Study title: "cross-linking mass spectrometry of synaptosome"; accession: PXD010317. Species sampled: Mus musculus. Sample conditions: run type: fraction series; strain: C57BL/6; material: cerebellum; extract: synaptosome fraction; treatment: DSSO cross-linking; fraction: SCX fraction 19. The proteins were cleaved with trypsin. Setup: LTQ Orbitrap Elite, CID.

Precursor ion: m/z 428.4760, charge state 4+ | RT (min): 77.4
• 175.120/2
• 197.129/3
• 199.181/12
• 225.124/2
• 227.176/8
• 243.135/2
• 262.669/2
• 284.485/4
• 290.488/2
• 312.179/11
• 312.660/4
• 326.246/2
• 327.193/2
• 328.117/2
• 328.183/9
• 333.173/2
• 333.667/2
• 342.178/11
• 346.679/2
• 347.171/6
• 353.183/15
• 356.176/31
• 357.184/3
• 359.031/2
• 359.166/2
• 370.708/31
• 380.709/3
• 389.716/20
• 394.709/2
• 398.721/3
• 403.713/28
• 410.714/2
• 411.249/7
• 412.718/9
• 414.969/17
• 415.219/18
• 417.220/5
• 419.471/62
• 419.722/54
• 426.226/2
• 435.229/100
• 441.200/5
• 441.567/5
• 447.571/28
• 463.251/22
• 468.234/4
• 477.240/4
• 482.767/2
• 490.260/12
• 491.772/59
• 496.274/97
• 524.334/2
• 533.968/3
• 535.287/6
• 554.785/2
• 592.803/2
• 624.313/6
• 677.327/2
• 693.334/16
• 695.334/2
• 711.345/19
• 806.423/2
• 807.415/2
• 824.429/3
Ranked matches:
1. EIQRDSLESELVHR, 0.99
Mass error: +3.1 ppm
Explained intensity: 46%
Bond coverage: 12 of 13
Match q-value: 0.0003
Protein: Transport and Golgi organization protein 1 homolog (Mia3, Q8BI84)
Residues: 532-545
Precursor neutral mass: 1709.875 Da
Residues the ladder does not order: E1-I2
Fragment annotation: 435.229 y7++ | 491.772 y8++ | 370.708 y6++ | 356.176 b6-H2O++ | 447.571 y11+++ | 711.345 b6-H2O+ | 353.183 b3-H2O+ | 490.260 y12+++ | 312.179 y2+ | 328.183 y8+++ | 412.718 b7-H2O++ | 411.249 y3+ | 535.287 y9++ | 624.313 b5-H2O+ | 312.660 b5-H2O++ | 477.240 b8-H2O++ | 824.429 b7-H2O+ | 290.488 y7+++ | 592.803 y10++ | 243.135 b2+ | 426.226 y7-H2O++ | 225.124 b2-H2O+ | 262.669 y4++ | 175.120 y1+ | 327.193 y5++ | 359.166 int RDS | 524.334 y4+ | 482.767 y8-H2O++